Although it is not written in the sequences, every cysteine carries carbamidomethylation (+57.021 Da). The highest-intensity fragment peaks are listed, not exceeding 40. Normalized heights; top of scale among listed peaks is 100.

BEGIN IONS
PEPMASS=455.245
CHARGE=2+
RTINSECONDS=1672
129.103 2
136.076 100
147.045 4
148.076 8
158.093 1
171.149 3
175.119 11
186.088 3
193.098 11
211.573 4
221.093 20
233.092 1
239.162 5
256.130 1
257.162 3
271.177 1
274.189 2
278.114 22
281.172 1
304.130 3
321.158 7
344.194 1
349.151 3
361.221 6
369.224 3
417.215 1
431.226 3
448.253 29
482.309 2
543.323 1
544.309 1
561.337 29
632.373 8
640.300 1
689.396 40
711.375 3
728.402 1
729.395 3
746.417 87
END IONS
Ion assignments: 175.119 is y_1 | 274.189 is y_2 | 361.221 is y_3 | 448.253 is y_4 | 561.337 is y_5 | 281.172 is y_5^2+ | 632.373 is y_6 | 689.396 is y_7 | 746.417 is y_8 | 221.093 is b_2 | 278.114 is b_3 | 349.151 is b_4 | 158.093 is y_1-17 | 257.162 is y_2-17 | 344.194 is y_3-17 | 431.226 is y_4-17 | 543.323 is y_5-18 | 544.309 is y_5-17 | 728.402 is y_8-18 | 729.395 is y_8-17 | 193.098 is a_2 | 321.158 is a_4 | 186.088 is int GGA | 136.076 is imm(Y)
Match: YGGALSSVR
Match confidence: very strong, 99%
Modifications: none | Elemental formula: C39H64N12O13 | Matched intensity: 90% | Bonds covered: 8 of 8 | Protein match: Thiolase (pcaF, Q2YKP8) | Residues the ladder does not order: none

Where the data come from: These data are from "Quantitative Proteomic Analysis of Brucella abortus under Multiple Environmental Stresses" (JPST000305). Sample source (organism): Brucella abortus. Sample conditions: strain: 104-M; material: cells. Peptides were generated by digestion with trypsin. Spectra from Q Exactive.